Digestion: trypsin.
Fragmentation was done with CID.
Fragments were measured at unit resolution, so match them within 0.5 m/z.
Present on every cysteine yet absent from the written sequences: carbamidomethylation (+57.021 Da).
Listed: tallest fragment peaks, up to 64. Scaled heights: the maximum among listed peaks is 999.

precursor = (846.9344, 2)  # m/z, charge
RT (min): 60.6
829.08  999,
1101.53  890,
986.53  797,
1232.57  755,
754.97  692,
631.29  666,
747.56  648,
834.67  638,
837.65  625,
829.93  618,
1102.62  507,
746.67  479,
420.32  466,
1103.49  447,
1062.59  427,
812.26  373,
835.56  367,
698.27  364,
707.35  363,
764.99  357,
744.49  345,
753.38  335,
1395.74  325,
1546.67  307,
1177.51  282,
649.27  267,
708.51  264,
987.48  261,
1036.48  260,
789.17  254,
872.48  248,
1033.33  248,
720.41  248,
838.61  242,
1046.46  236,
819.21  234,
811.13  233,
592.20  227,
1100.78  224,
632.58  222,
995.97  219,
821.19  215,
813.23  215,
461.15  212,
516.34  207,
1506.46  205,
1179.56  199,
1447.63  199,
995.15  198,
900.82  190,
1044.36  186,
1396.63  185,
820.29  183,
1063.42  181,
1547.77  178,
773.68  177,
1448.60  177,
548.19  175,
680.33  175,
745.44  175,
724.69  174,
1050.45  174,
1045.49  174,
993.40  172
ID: ALLYMDGGQIDGNVVK (almost certain)
Modified residues: none
Formula: C74H121N19O24S
Monoisotopic mass: 1691.8553 Da
Mass error: -0.6 ppm
Intensity explained: 45%
Backbone bonds with an ion: 11 of 15
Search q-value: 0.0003
Measured neutral mass: 1691.854 Da
Order not shown by the fragments: A1-L2, G12-V14
Identified fragments:
829.08  999 (?),
1101.53  890 (y11),
986.53  797 (y10),
1232.57  755 (y12),
754.97  692 (y14 2+),
631.29  666 (y6),
747.56  648 (?),
834.67  638 (?),
837.65  625 (prec-H2O 2+),
829.93  618 (?),
1102.62  507 (y11 13C),
746.67  479 (?),
420.32  466 (?),
1103.49  447 (?),
1062.59  427 (b10),
812.26  373 (?),
835.56  367 (?),
698.27  364 (y13 2+),
707.35  363 (b6),
764.99  357 (?),
744.49  345 (y7),
753.38  335 (?),
1395.74  325 (y13),
1546.67  307 (b15),
1177.51  282 (b11),
649.27  267 (?),
708.51  264 (?),
987.48  261 (y10 13C),
1036.48  260 (?),
789.17  254 (?),
872.48  248 (y8),
1033.33  248 (?),
720.41  248 (?),
838.61  242 (?),
1046.46  236 (?),
819.21  234 (?),
811.13  233 (?),
592.20  227 (b5),
1100.78  224 (?),
632.58  222 (?),
995.97  219 (?),
821.19  215 (?),
813.23  215 (?),
461.15  212 (b4),
516.34  207 (y5),
1506.46  205 (?),
1179.56  199 (?),
1447.63  199 (b14),
995.15  198 (?),
900.82  190 (?),
1044.36  186 (?),
1396.63  185 (y13 13C),
820.29  183 (?),
1063.42  181 (b10 13C),
1547.77  178 (b15 13C),
773.68  177 (?),
1448.60  177 (b14 13C),
548.19  175 (?),
680.33  175 (?),
745.44  175 (y7 13C),
724.69  174 (?),
1050.45  174 (?),
1045.49  174 (?),
993.40  172 (?)